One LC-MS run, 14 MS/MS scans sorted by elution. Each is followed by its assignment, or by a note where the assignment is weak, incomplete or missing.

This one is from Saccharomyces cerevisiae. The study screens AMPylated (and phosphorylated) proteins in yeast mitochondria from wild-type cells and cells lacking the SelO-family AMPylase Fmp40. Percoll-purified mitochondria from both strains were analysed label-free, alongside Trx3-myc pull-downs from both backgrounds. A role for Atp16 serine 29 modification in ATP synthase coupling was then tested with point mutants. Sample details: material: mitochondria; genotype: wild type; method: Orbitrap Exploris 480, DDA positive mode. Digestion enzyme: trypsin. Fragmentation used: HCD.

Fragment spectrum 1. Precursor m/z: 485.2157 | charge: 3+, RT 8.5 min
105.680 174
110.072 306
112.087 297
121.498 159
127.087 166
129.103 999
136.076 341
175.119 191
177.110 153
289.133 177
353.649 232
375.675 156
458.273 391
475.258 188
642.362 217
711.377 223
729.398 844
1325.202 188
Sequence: not identified

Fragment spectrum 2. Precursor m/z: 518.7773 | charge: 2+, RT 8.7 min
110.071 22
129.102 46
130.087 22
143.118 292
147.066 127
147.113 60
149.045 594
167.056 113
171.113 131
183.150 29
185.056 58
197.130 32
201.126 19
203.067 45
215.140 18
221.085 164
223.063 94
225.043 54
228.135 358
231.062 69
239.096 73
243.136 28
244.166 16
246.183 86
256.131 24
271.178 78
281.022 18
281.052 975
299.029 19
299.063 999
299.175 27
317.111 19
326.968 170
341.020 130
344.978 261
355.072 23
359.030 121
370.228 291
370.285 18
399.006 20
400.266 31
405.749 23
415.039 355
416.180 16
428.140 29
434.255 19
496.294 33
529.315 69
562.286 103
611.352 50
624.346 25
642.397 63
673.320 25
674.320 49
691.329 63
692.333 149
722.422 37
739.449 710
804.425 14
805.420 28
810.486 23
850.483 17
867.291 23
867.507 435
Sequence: unassigned

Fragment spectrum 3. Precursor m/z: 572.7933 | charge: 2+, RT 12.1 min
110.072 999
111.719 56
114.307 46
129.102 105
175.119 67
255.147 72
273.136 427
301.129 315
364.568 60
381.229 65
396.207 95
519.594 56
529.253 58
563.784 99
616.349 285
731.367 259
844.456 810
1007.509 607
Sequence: no confident match

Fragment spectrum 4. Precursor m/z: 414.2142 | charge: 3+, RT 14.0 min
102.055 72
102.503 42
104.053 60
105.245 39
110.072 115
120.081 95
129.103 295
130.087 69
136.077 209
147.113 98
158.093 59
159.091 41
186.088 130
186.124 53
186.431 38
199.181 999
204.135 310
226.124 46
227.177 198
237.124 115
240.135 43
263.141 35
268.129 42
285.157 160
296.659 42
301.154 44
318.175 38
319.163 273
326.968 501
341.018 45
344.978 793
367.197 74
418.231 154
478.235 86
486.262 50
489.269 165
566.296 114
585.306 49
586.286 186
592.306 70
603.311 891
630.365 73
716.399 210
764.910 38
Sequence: LKEDYPQYGK [probable]
Molecular formula: C57H85N13O18
Residues the ladder does not order: L1-D4, P6-Q7
Identified fragments: 102.055 -> imm E | 129.103 -> y1-H2O | 130.087 -> y1-NH3 | 136.077 -> imm Y | 147.113 -> y1 | 186.124 -> y2-H2O | 204.135 -> y2 | 296.659 -> y5++ | 367.197 -> y3 | 478.235 -> y4-NH3 | 486.262 -> b4 | 592.306 -> y5

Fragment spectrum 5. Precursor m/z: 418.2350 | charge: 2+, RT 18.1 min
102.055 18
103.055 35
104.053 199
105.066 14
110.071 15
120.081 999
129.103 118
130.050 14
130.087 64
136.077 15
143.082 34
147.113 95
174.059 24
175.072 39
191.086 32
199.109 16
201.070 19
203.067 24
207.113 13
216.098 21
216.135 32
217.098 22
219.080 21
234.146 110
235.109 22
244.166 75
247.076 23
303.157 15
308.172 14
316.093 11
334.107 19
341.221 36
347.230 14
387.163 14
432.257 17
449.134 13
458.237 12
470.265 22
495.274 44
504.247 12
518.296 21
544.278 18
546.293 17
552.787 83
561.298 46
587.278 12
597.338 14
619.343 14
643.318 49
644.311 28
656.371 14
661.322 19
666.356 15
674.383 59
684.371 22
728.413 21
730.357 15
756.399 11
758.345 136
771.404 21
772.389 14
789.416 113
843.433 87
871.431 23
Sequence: no reliable match
Several fragments fit a peptide of similar m/z: MDSMDLEREK [z=3] - 147.113 -> y1 | 247.076 -> b2 | 334.107 -> b3 | 432.257 -> y3 | 561.298 -> y4 | 674.383 -> y5 | 789.416 -> y6

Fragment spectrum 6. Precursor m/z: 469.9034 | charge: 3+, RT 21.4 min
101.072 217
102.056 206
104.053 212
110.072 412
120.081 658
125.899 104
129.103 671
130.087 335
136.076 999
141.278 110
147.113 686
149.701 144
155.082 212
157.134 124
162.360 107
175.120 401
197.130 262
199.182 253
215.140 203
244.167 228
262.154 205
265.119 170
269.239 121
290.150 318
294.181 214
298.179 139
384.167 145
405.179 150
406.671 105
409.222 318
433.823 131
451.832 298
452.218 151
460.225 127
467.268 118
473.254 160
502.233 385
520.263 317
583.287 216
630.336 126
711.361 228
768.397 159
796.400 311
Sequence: unidentified

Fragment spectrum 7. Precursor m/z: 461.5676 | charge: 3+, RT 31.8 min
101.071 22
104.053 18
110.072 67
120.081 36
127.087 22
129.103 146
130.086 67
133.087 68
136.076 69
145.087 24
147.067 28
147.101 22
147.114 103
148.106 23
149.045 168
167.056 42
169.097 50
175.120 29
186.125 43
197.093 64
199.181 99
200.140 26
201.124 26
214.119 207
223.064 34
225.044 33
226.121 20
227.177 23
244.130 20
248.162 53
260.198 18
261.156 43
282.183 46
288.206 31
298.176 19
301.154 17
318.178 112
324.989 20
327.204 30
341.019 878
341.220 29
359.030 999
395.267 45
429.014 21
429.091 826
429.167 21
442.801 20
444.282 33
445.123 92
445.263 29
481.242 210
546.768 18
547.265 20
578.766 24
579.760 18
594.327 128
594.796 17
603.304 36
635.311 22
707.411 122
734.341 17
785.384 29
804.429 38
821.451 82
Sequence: not identified
Several fragments fit a peptide of similar m/z: VNLLYGNK [z=2] - 147.114 -> y1 | 214.119 -> b2 | 261.156 -> y2 | 318.178 -> y3 | 327.204 -> b3 | 481.242 -> y4 | 594.327 -> y5 | 707.411 -> y6 | 821.451 -> y7

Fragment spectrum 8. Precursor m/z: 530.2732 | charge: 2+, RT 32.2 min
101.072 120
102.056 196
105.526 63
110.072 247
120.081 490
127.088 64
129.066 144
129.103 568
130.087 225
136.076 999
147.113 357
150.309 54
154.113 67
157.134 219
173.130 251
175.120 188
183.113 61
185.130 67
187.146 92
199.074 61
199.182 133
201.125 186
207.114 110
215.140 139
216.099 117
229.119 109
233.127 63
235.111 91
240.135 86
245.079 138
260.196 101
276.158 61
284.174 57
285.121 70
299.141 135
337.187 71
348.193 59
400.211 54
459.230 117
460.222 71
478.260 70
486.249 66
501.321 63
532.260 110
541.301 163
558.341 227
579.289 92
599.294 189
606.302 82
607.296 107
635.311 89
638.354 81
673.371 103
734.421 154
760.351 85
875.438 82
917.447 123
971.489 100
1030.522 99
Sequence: not identified

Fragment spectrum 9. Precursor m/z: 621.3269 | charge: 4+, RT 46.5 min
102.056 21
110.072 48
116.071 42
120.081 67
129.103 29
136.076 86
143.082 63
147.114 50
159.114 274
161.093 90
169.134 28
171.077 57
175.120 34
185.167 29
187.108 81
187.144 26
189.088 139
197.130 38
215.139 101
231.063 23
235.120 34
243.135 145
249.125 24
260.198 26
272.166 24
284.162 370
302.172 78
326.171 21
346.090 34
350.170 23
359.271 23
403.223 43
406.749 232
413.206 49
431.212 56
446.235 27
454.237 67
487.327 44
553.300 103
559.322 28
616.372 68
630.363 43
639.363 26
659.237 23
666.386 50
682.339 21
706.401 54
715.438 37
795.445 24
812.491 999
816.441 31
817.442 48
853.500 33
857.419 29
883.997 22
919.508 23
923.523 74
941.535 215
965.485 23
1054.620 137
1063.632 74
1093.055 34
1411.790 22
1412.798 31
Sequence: none found

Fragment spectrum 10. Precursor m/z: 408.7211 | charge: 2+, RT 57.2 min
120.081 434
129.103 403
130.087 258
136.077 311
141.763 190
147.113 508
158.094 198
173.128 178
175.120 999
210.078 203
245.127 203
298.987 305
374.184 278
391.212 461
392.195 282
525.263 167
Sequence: not identified

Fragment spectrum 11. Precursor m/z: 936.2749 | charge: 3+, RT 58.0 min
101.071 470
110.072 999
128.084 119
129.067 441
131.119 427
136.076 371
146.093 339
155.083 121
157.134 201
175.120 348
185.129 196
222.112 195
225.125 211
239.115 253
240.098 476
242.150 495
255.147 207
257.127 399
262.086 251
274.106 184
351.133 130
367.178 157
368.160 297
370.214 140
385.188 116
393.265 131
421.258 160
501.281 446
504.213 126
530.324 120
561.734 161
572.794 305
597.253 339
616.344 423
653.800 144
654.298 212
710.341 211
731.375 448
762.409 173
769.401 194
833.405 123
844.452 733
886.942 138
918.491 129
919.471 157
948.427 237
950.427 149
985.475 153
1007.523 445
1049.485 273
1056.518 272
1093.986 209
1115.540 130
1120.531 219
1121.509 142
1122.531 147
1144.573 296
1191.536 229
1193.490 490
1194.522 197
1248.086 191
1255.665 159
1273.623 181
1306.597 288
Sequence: none found

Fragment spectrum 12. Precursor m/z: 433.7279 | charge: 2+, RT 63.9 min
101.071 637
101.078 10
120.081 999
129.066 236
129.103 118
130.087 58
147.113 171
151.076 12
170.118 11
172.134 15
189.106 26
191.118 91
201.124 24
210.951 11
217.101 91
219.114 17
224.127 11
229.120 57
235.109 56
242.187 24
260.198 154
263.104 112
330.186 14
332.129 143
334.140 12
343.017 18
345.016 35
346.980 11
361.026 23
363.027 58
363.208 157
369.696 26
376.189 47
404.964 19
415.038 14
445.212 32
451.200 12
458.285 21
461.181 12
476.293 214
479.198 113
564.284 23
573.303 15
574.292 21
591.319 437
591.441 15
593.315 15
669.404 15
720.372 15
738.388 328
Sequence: no confident match

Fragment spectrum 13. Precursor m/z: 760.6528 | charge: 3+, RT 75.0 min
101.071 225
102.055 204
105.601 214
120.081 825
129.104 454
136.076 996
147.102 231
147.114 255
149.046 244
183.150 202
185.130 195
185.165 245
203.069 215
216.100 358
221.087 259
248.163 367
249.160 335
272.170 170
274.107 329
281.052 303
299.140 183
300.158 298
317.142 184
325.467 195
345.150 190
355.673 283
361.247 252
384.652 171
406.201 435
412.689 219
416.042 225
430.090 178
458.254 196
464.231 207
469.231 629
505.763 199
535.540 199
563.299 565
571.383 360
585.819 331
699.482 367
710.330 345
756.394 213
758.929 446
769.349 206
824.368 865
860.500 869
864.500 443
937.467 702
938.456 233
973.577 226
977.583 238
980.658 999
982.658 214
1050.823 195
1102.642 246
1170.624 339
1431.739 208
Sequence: none found

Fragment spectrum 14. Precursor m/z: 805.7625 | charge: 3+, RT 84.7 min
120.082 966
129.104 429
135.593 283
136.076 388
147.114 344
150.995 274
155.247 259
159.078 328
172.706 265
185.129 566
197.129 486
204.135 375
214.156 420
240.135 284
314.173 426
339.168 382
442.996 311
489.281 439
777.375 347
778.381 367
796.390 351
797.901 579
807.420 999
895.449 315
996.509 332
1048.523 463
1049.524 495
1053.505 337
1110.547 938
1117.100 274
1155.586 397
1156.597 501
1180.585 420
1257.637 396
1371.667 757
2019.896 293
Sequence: not identified